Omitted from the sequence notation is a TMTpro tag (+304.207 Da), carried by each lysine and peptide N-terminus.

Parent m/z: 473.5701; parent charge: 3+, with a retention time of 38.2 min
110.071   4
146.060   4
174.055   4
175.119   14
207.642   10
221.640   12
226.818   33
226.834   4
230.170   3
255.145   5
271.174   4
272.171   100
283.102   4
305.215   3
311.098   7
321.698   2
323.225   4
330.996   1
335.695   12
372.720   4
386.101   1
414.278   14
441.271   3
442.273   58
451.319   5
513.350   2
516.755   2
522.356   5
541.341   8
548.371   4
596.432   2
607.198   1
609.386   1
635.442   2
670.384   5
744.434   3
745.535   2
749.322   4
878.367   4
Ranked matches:
- HVEGW(+3.99)DDPR (confidence 0.85)
Modifications: oxidation to kynurenine on W5; Calculated monoisotopic mass: 1417.6911 Da; Precursor mass error: -1.8 ppm; Explained intensity: 70%; Cleavages seen: 6 of 8; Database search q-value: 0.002; Precursor neutral mass: 1417.688 Da
Ion assignments:
110.071   4 = imm. H
146.060   4 = unassigned
174.055   4 = unassigned
175.119   14 = y1
207.642   10 = unassigned
221.640   12 = b1^2
226.818   33 = unassigned
226.834   4 = unassigned
230.170   3 = unassigned
255.145   5 = y2-NH3
271.174   4 = b2^2
272.171   100 = y2
283.102   4 = unassigned
305.215   3 = intact tag
311.098   7 = unassigned
321.698   2 = unassigned
323.225   4 = unassigned
330.996   1 = unassigned
335.695   12 = b3^2
372.720   4 = unassigned
386.101   1 = unassigned
414.278   14 = a1
441.271   3 = unassigned
442.273   58 = b1
451.319   5 = unassigned
513.350   2 = a2
516.755   2 = b6^2
522.356   5 = unassigned
541.341   8 = b2
548.371   4 = unassigned
596.432   2 = unassigned
607.198   1 = unassigned
609.386   1 = unassigned
635.442   2 = unassigned
670.384   5 = b3
744.434   3 = unassigned
745.535   2 = unassigned
749.322   4 = y6
878.367   4 = y7

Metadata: Peptides were generated by digestion with trypsin. Instrument: Orbitrap Fusion Lumos.